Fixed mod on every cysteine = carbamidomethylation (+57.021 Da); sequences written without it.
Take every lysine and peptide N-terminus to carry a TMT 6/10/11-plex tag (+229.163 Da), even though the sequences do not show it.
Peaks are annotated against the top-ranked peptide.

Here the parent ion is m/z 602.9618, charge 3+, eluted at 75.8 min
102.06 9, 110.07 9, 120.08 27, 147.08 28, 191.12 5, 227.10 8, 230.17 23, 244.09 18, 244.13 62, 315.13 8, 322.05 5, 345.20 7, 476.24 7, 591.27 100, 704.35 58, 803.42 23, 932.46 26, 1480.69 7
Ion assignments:
  102.06 immonium E
  120.08 immonium F
  147.08 y1
  227.10 y2-NH3
  230.17 intact tag
  244.09 internal-NE
  244.13 y2
  315.13 internal-NEA
  345.20 b1
  476.24 b2
  591.27 b3
  704.35 b4
  803.42 b5
  932.46 b6
Peptide: DMDLVEVNEAFAPQ
Estimated confidence: almost certain
PTMs: only the fixed ones; Molecular formula: C76[13C]4H124N17[15N]O27S; Precursor mass error: -4.0 ppm; Matched intensity: 94%; Bond coverage: 8 of 13; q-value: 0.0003; Protein match: 3-ketoacyl-CoA thiolase, mitochondrial (acaa2, Q7ZVG1); Taxon: Danio rerio; Termini: one end was not made by the enzyme

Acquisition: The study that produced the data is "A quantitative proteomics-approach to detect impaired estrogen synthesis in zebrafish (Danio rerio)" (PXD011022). The sample was sourced from Danio rerio. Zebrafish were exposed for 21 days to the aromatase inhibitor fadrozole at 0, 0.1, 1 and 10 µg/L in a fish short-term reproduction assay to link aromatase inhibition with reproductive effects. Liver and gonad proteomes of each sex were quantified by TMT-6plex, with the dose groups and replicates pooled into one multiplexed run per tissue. Recorded for this sample: material: liver; time: 21 days exposure. The protease used was trypsin. The instrument was Q Exactive.